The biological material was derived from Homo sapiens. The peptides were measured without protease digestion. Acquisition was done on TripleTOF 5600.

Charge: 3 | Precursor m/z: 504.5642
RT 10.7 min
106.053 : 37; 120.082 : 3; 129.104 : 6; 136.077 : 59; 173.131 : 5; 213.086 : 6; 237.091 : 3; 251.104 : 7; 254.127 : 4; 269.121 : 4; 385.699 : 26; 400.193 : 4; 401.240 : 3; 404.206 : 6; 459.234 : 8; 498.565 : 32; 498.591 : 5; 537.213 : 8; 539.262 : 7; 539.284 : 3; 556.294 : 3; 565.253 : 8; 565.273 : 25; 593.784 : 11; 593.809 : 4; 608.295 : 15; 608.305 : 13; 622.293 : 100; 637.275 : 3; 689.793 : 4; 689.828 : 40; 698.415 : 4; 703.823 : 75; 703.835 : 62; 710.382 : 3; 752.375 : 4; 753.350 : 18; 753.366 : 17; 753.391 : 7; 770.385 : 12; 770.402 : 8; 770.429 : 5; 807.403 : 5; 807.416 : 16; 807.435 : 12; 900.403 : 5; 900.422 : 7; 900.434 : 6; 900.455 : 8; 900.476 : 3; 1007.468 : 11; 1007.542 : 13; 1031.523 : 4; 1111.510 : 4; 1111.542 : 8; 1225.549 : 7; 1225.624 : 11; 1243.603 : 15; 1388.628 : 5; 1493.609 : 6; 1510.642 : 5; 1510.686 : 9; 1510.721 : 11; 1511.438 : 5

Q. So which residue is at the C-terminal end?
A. S = serine.

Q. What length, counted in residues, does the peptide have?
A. 13 residues long.

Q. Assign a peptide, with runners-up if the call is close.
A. NRERVDFPDGGYS
Confidence: high
Next best: none found

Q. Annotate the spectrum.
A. {"b11 2+": 622.293, "b12 2+": 703.823, "b2 2+": 136.077, "parent-H2O 3+": 498.565, "b6 2+": 385.699, "b9 2+": 565.273, "b6-NH3": 753.366, "b6": 770.385, "b10 2+": 593.784, "b7 2+": 459.234, "b9-H2O": 1111.542, "y2-H2O": 251.104, "b4-NH3": 539.262, "b7-NH3": 900.434, "PD internal": 213.086, "b12-H2O": 1388.628, "b3": 400.193, "b6-H2O": 752.375, "b2-NH3": 254.127, "Imm-F": 120.082, "b4": 556.294}